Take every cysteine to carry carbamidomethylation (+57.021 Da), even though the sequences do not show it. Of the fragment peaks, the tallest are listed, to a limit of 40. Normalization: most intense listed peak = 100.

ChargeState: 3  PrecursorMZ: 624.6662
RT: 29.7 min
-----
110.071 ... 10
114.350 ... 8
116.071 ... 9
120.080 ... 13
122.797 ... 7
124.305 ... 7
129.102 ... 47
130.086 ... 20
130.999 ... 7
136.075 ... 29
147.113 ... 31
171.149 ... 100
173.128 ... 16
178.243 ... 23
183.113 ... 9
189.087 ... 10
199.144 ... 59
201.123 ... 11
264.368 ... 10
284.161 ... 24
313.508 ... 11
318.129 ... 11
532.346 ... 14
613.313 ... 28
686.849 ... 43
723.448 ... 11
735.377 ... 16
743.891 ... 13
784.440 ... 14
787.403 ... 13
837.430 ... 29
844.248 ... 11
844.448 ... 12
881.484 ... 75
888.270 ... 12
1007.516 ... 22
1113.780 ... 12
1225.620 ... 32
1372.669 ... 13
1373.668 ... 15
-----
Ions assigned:
y1: 147.11
y5: 532.35
y7: 784.44
y8: 881.48
y12: 1372.67
y12++: 686.85
y15++: 837.43
b2: 199.14
b11: 1225.62
b11++: 613.31
y1-H2O: 129.10
y1-NH3: 130.09
a2: 171.15
internal VT-CO: 173.13
internal VT-H2O: 183.11
internal TS: 189.09
internal VT: 201.12
imm(H): 110.07
imm(F): 120.08
y12 M+1: 1373.67
Proposed peptide: VVTSLFSEQPHDSLGKK - 90%
Modifications: none | Elemental formula: C83H134N22O27 | Calculated mass: 1870.9789 Da | Mass error: -1.1 ppm | Intensity explained: 69% | Cleavages seen: 7 of 16 | Observed mass: 1870.977 Da | Residues whose order the peaks leave open: T3-L5, F6-Q9, S13-K16

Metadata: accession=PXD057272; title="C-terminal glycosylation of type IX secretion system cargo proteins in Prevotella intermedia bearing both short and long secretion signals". Organism of origin: Prevotella intermedia ATCC 25611 = DSM 20706. Proteins were proteolysed with trypsin. The instrument used was Orbitrap Fusion Lumos.